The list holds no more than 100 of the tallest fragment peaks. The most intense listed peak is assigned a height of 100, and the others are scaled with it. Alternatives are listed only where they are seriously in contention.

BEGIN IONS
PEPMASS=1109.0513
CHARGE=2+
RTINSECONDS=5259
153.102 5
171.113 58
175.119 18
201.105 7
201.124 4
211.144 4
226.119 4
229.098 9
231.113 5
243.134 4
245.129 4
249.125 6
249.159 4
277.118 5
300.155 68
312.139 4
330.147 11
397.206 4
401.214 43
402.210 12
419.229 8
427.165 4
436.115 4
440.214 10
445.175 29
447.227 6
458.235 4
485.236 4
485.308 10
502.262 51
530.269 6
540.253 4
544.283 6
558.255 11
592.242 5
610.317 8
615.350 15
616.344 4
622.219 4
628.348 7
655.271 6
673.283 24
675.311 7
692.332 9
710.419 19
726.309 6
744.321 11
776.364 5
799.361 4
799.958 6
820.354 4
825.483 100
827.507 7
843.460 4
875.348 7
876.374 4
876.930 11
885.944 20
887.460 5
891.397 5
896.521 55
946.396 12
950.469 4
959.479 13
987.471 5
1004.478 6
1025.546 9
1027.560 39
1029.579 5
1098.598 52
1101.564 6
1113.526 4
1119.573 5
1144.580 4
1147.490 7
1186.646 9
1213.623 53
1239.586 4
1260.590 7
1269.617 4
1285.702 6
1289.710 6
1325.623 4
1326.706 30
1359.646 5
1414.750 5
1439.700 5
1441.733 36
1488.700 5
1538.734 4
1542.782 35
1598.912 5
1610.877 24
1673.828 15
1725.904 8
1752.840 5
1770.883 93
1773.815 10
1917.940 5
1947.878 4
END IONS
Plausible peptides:
  GIEFPMTDLDAMAPIITPER	near certain, 99%
Elemental formula: C98H157N23O31S2
Error: +1.0 ppm
Share of listed intensity explained: 72%
Bonds covered: 16 of 19
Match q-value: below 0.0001
From protein: TOM1-like protein 2 (A0A7M7G7Z7)
Protein positions: 152-171
Organism: Nasonia vitripennis
Order not shown by the fragments: G1-I2, P14-I15, P18-E19
Matched peaks:
mz,ion
153.102,b2-H2O
171.113,b2
175.119,y1
211.144,int(PI)
243.134,int(IE)
245.129,int(FP)
249.125,int(EF-CO)
277.118,int(EF)
300.155,b3
312.139,int(PMT-H2O)
330.147,int(PMT)
401.214,y3
419.229,a4
445.175,int(PMTD)
447.227,b4
485.236,y4-NH3
502.262,y4
544.283,b5
558.255,int(PMTDL)
615.350,y5
673.283,int(PMTDLD)
675.311,b6
710.419,y6-H2O
776.364,b7
825.483,y7
876.930,y16-H2O²⁺
885.944,y16²⁺
891.397,b8
896.521,y8
950.469,y17-H2O²⁺
959.479,y17²⁺
1004.478,b9
1027.560,y9
1098.598,y10
1213.623,y11
1326.706,y12
1441.733,y13
1542.782,y14
1673.828,y15
1770.883,y16
1917.940,y17

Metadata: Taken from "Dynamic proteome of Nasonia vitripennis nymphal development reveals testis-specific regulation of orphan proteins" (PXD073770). The sample material stems from Nasonia vitripennis. The digestion used trypsin. What were the spectra measured on? Q Exactive HF.